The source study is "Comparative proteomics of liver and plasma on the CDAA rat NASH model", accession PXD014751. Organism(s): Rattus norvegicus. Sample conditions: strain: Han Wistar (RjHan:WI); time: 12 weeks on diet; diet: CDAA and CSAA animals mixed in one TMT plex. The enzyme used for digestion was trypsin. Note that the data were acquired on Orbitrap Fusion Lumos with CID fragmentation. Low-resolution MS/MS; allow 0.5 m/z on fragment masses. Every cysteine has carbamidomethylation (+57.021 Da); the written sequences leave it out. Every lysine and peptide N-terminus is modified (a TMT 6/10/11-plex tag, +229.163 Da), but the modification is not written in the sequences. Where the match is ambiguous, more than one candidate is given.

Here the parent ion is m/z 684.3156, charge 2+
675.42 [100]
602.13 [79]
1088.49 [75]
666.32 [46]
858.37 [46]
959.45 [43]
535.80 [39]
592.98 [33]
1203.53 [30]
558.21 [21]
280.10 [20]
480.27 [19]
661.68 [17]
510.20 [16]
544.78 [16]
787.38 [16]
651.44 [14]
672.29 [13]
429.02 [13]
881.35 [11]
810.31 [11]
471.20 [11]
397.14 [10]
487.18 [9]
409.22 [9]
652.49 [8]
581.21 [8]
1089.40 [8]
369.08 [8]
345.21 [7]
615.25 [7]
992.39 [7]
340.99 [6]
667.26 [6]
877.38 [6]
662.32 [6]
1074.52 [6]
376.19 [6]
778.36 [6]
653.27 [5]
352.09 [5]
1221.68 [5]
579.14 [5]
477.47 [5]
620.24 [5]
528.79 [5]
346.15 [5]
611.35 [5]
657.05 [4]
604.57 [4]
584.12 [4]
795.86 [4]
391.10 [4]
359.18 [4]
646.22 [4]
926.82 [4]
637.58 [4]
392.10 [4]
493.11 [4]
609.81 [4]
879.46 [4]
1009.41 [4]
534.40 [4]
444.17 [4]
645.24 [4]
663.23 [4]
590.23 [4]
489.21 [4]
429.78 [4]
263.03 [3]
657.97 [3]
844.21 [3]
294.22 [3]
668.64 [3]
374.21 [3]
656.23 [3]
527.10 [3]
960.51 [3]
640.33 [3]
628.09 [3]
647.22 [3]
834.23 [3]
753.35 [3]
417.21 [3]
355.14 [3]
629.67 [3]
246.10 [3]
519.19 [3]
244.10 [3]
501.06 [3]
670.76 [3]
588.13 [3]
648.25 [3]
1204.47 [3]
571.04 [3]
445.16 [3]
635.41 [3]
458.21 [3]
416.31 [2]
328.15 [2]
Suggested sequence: EQAGGDATENF (confidence 0.99)
Modifications: only the fixed ones; Chemical formula: C54[13C]4H87N14[15N]O23; Precursor mass error: -2.7 ppm; Matched intensity: 43%; Observed mass: 1366.617 Da; Residues the ladder does not order: N10-F11
Fragment matches:
675.42: precursor-18^2
1088.49: b9
858.37: b7
959.45: b8
558.21: b3
280.10: y2
510.20: y4
787.38: b6
672.29: b5
881.35: y9
810.31: y8
487.18: b2
409.22: y3
581.21: y5
1089.40: b9+i
615.25: b4
992.39: y10-17
391.10: y3-18
359.18: b1
1009.41: y10
960.51: b8+i
753.35: y7